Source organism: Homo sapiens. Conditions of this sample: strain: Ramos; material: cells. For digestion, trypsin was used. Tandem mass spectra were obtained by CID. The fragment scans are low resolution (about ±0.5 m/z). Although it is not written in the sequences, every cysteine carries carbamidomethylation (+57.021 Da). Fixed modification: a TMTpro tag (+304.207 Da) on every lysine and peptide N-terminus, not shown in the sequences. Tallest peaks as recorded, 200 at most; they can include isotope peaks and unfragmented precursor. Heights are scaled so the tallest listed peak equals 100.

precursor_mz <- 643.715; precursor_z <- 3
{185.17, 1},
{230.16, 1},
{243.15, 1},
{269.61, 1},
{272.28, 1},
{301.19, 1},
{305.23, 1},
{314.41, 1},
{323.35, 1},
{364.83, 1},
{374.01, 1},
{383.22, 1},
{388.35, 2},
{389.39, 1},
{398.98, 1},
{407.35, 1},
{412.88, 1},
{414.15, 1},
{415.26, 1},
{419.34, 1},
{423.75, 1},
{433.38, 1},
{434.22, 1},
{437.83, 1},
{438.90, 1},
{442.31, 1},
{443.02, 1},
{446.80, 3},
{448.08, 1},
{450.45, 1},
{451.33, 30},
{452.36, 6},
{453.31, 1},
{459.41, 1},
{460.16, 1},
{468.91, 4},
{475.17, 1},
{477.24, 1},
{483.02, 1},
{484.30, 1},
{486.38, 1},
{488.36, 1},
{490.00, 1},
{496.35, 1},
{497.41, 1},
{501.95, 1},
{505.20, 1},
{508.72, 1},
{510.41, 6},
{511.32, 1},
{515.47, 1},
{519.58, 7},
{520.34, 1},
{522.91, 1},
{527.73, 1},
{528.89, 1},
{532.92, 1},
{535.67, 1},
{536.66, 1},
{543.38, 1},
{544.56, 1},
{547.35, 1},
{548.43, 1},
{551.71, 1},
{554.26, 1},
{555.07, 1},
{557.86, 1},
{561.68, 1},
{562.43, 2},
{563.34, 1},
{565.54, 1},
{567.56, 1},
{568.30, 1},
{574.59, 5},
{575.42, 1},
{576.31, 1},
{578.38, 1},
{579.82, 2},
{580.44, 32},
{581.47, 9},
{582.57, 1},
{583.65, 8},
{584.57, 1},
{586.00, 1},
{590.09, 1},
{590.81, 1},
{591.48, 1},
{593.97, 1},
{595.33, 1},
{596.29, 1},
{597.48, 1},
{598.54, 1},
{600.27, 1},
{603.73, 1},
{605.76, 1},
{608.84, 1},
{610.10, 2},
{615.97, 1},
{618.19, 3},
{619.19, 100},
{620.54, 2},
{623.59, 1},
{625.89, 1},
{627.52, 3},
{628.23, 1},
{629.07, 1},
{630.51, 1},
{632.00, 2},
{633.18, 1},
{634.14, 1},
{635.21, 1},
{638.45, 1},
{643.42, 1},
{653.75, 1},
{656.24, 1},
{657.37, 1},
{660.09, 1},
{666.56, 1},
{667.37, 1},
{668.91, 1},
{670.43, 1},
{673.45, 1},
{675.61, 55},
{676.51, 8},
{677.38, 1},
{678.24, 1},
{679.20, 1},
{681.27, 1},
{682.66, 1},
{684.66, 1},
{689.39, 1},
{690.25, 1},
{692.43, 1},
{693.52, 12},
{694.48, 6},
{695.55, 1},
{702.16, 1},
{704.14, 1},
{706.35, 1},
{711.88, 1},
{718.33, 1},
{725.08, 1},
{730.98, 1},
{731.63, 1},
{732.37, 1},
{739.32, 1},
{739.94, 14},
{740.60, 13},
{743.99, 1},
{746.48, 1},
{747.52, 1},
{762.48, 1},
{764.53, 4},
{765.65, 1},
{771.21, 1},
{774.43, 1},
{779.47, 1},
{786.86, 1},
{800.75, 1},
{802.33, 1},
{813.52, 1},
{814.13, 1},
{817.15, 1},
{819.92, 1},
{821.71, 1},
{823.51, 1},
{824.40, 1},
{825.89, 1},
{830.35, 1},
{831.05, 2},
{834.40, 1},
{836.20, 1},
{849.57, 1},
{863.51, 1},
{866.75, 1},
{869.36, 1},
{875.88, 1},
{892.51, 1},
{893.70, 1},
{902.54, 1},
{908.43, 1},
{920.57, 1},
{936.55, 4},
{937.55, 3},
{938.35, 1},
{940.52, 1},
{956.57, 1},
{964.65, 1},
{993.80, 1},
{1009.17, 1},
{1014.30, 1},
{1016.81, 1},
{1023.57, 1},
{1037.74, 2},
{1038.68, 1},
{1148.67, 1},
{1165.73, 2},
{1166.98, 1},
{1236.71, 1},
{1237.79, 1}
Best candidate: ELEFLTQALEK
Assignment confidence: confident
PTMs: only the fixed ones | Formula: C76[13C]14H147N15[15N]4O26 | Theoretical neutral mass: 1928.1116 Da | Intensity explained: 67% | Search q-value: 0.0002 | Protein: Tubulin epsilon and delta complex protein 2 (TEDC2, Q7L2K0) | Protein's organism: Homo sapiens | Order not shown by the fragments: E1-E3, F4-L5
Identified fragments: y1 = 451.33, y2 = 580.44, y3 = 693.52, y4 = 764.53, y5 2+ = 446.80, y8 2+ = 627.52, b5 = 936.55, b5 2+ = 468.91, b7 2+ = 583.65, b8 2+ = 619.19, b9 2+ = 675.61, y2-H2O = 562.43, b6-H2O 2+ = 510.41, b7-H2O 2+ = 574.59, y1 isotope = 452.36, y2-H2O isotope = 563.34, y2 isotope = 581.47, y3 isotope = 694.48, y4 isotope = 765.65, b5 isotope = 937.55